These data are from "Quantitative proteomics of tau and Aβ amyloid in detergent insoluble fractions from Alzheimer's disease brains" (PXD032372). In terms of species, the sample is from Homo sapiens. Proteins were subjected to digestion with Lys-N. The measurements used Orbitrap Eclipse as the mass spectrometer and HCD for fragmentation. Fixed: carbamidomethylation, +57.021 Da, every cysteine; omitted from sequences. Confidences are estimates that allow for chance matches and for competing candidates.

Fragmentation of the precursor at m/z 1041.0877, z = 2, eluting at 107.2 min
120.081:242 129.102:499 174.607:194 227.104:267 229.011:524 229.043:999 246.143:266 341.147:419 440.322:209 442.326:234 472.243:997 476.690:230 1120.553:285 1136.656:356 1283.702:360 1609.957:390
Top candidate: KNLISPDLGVVFLNVPENL (about even)
Measured neutral mass: 2080.161 Da
Identified fragments: 120.081 is F immonium, 246.143 is y2, 341.147 is int PEN, 472.243 is y4, 1136.656 is b11, 1609.957 is b15